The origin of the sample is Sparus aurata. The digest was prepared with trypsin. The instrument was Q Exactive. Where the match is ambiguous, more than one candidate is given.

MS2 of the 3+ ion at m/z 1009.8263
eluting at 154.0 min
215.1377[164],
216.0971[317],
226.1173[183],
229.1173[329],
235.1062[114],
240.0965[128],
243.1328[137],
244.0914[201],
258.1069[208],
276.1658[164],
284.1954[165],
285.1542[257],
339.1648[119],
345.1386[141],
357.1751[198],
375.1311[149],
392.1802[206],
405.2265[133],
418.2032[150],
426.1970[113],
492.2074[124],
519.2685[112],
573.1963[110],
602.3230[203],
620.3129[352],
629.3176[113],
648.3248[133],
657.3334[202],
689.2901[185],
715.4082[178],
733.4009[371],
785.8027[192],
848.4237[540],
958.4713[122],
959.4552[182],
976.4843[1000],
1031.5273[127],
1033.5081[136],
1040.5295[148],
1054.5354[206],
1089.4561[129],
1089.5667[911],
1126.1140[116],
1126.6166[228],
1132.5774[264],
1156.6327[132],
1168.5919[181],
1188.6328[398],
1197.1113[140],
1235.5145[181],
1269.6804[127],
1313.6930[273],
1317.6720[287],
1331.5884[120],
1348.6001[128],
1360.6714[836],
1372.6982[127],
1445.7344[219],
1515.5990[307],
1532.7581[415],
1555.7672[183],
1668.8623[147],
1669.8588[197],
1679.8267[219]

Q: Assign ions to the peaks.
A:
405.23 → y3 +MVR
519.27 → y4 +N
620.31 → y5 +T
733.40 → y6 +L
848.42 → y7 +D
976.48 → y8 +Q
1089.57 → y9 +I
1188.63 → y10 +V
1317.67 → y11 +E
1445.73 → y12 +Q
1532.76 → y13 +S
1679.83 → y14 +F
244.09 → b2 +QD
375.13 → b3 +M
689.29 → b6 +SQV
1235.51 → b11
1348.60 → b12 +L
958.47 → y8-H2O
959.46 → y8-NH3
573.20 → b5-NH3
1089.46 → b10-H2O
216.10 → a2
215.14 → int LT
229.12 → int EV
235.11 → int FS
240.10 → int EQ-H2O
258.11 → int EQ
339.16 → int QEV-H2O
345.14 → int SQE
357.18 → int QEV
492.21 → int FSQE

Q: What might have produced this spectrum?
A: QDMSQVTSTEQLFSQEVIQDLTNMVR
Match confidence: 0.90

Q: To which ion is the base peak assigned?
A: Assignment for m/z 976.4843: y8, i.e. the last 8 residues (QDLTNMVR), charge 1+.

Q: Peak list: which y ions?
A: y3, y4, y5, y6, y7, y8, y9, y10, y11, y12, y13 and y14.

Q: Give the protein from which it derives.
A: Protein argonaute-1 (AGO4, A0A671VAU5), residues 508 to 533.

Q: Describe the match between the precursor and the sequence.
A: A theoretical m/z of 1009.8181 puts the error at +8.1 ppm.